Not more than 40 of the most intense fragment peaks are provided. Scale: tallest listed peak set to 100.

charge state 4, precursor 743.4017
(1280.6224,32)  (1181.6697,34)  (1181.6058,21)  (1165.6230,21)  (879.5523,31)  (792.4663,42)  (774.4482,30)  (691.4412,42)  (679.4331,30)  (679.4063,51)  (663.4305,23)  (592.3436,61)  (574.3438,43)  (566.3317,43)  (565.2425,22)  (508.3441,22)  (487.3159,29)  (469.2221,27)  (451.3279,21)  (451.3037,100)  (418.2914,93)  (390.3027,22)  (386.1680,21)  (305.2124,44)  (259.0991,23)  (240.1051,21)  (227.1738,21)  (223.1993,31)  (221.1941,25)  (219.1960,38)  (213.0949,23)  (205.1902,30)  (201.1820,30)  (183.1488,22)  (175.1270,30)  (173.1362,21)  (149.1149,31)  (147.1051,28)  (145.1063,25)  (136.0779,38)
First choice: [+304.2054]-LSSVTEDEDQDAALTIVTVLDK[+304.2054]
Estimated confidence: 90%
Mods: an iTRAQ 8-plex tag on the N-terminus and an iTRAQ 8-plex tag on K22
Precursor error: -4.3 ppm
Bond coverage: 7 of 21
Organism: Felis catus
Precursor neutral mass: 2969.578 Da
Stretches of unproven order: S2-V4, E6-D9, Q10-V17, T18-V19, L20-D21
Fragment annotation: 451.3279 = y1 +K[+304.2054] | 679.4331 = y3 +LD | 879.5523 = y5 +TV | 418.2914 = b1 +[+304.2054]-L | 691.4412 = b4 +SSV | 792.4663 = b5 +T | 1280.6224 = b9 | 1181.6058 = y19-NH3++ | 487.3159 = b2-H2O | 574.3438 = b3-H2O | 390.3027 = a1 | 386.1680 = QDAA internal | 305.2124 = intact tag

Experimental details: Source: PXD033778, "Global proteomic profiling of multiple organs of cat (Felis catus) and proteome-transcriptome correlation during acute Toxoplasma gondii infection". Sample organism: Felis catus. The sample: time: 7 days post-infection. Digestion protease: trypsin. Mass spectrometer used: TripleTOF 5600.